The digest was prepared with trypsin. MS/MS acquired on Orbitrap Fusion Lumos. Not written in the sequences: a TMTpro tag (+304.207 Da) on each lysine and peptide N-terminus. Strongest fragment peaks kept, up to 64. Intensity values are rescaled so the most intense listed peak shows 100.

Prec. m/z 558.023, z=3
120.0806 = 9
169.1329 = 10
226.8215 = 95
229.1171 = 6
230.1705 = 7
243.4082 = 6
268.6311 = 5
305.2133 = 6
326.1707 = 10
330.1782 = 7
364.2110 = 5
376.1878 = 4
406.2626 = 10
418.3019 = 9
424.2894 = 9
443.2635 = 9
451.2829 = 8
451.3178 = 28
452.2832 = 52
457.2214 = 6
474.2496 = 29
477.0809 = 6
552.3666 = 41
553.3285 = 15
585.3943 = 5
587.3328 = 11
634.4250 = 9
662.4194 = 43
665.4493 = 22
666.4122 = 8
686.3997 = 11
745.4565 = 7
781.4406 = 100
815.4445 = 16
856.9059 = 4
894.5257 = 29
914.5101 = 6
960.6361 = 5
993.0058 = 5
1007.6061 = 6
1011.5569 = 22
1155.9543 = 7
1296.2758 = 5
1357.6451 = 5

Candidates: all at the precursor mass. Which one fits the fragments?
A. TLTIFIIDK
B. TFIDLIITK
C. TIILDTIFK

B
Number of matched b and y ions: 2 for A, 9 for B and 2 for C.

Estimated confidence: 99%
Peak assignments:
120.0806  Imm-F
305.2133  tag ion
376.1878  int. FID
406.2626  b1+
451.3178  y1+
552.3666  y2+
553.3285  b2+
665.4493  y3+
666.4122  b3+
781.4406  b4+
894.5257  b5+
1007.6061  b6+
Probably co-isolated: FPLPVEVIPMAR (3+, m/z 558.33): y4+ 474.2496, y5+ 587.3328, b3+ 662.4194, y6+ 686.3997, y7+ 815.4445, y8+ 914.5101, y9+ 1011.5569